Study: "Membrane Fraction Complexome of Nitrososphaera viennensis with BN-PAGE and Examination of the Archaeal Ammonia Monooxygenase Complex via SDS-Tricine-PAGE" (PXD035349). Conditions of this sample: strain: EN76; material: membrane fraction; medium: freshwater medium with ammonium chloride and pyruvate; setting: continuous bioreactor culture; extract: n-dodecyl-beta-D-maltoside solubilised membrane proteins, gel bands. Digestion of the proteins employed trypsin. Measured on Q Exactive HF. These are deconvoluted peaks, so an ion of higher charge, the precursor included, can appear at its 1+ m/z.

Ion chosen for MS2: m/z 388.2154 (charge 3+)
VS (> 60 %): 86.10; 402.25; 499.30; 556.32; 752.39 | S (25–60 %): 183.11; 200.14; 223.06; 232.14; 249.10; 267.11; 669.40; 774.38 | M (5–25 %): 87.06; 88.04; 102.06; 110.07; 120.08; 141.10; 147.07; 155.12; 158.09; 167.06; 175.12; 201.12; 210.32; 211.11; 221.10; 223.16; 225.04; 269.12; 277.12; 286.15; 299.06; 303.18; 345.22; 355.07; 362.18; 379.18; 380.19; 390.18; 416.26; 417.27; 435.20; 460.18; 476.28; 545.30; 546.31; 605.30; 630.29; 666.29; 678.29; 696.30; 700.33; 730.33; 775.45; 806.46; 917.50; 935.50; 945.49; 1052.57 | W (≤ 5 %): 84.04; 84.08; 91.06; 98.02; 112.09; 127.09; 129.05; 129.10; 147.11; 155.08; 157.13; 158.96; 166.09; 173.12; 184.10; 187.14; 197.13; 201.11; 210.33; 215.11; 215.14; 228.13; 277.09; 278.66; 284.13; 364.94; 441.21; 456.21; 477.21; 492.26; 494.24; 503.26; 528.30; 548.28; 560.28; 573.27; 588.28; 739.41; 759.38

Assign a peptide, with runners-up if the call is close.
NIEHIGPGLGR [firm, 99%]

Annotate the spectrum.
immonium E-H2O at 84.04 | immonium L/I at 86.10 | a1 at 87.06 | immonium E at 102.06 | immonium H at 110.07 | immonium R-NH3 at 112.09 | internal GP-CO at 127.09 | internal GP at 155.08 | y1-NH3 at 158.09 | y3++ at 173.12 | y1 at 175.12 | a2 at 200.14 | b2-NH3 at 211.11 | y2-NH3 at 215.11 | b2 at 228.13 | y2 at 232.14 | internal EH-H2O at 249.10 | internal EH at 267.11 | y6++ at 278.66 | y3 at 345.22 | internal IEH-H2O at 362.18 | internal IEH at 380.19 | y4 at 402.25 | b4-NH3 at 477.21 | b4 at 494.24 | y5 at 499.30 | y6 at 556.32 | y7 at 669.40 | y8 at 806.46 | y9-H2O at 917.50 | y9 at 935.50

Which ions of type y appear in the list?
y1, y2, y3, y4, y5, y6, y7, y8 and y9.

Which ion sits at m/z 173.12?
The ion y3++ accounts for m/z 173.12: the last 3 residues (LGR), charge 2+.

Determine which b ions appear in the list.
b2 and b4.